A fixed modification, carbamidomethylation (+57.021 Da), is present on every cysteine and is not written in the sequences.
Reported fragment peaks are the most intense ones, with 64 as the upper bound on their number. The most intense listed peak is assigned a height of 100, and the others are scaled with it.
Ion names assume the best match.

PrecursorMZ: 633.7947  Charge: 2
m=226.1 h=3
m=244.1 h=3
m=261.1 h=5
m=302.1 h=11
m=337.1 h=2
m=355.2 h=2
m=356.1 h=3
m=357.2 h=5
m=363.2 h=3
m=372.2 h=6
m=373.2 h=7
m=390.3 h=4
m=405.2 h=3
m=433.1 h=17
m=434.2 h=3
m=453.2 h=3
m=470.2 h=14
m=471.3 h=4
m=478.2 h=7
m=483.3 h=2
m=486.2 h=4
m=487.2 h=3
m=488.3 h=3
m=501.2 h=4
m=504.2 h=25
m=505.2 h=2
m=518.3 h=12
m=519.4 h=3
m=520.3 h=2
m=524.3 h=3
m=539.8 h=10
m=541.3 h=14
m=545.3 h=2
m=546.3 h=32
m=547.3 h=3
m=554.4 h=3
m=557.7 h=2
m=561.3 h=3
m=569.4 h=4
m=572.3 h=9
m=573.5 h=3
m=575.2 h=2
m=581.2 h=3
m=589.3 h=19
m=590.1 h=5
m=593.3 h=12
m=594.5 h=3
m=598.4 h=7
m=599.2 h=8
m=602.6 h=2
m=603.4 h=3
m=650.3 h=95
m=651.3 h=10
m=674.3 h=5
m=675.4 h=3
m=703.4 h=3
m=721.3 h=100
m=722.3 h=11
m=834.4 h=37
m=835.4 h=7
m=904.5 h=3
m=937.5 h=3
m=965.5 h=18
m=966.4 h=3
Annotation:
721.3: y7+
650.3: y6+
834.4: y8+
546.3: b5+
589.3: a6+
965.5: y9+
433.1: b4+
593.3: y5+
518.3: a5+
302.1: b3+
722.3: y7+ iso1
651.3: y6+ iso1
539.8: y10++
599.2: b6-H2O+
835.4: y8+ iso1
478.2: y4+
674.3: b7+
547.3: b5+ iso1
405.2: a4+
363.2: y3+
703.4: y7-H2O+
904.5: b9+
966.4: y9+ iso1
675.4: b7+ iso1
434.2: b4+ iso1
Sequence: GMIMIAGDDSTR
Conf.: 99%
Modifications: none
Molecular formula: C50H87N15O19S2
Mass error: +0.3 ppm
Bonds covered: 8 of 11
From protein: High affinity transport system protein (mhp371, Q600T3)
Protein's organism: Mesomycoplasma hyopneumoniae
Measured neutral mass: 1265.575 Da

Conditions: Organisms in this study: Mesomycoplasma hyopneumoniae 232 and Mycoplasma feriruminatoris. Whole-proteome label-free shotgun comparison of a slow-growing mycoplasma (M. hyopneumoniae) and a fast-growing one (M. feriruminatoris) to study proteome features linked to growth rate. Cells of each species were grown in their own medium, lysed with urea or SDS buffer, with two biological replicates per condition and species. Recorded for this sample: strain: 232; material: cells; medium: Hayflick medium without glucose with 0.5% sodium pyruvate; time: 48 h growth. Cleavage enzyme: trypsin. Fragment spectra were generated by CID and measured on LTQ Orbitrap Velos. Low-resolution MS/MS; allow 0.5 m/z on fragment masses.